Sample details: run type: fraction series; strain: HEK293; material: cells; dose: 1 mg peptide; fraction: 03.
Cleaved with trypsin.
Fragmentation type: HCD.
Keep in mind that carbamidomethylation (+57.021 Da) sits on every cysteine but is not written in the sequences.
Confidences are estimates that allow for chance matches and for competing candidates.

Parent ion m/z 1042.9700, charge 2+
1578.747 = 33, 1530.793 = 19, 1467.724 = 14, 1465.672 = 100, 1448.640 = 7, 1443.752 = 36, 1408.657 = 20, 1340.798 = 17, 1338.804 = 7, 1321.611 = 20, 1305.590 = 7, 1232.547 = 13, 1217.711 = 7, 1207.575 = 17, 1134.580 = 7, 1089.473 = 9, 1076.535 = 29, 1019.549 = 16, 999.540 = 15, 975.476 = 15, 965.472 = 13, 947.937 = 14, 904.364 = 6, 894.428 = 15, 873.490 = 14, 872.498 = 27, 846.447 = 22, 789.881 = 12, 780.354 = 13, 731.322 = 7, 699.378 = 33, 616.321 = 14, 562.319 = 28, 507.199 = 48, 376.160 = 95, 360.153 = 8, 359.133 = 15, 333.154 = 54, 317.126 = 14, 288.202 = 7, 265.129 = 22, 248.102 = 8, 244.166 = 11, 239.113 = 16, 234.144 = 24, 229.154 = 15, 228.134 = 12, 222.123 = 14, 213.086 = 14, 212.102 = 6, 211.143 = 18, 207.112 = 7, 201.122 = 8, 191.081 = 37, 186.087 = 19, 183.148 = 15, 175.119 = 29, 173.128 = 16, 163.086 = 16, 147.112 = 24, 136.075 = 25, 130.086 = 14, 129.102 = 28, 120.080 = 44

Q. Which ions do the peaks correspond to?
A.
Imm-F 120.080
y1-H2O 129.102
y1-NH3 130.086
y1 147.112
a1 163.086
internal IS-CO 173.128
internal GQ 186.087
b1 191.081
internal IS 201.122
y2 234.144
b2 248.102
internal GQM 317.126
b3-NH3 359.133
b3 376.160
b4 507.199
y5 562.319
y6 699.378
y14++ 789.881
y7 846.447
y17++ 947.937
y8 975.476
y9 1076.535
y10 1207.575
y11 1321.611
y12 1408.657
y13-NH3 1448.640
y13 1465.672
y14 1578.747

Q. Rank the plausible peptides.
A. [Carbamyl]-FGQMLGSNMTEFHSQISK
Est. probability: 90%

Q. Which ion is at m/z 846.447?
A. The signal at m/z 846.447 corresponds to y7, namely the last 7 residues (FHSQISK), charge 1+.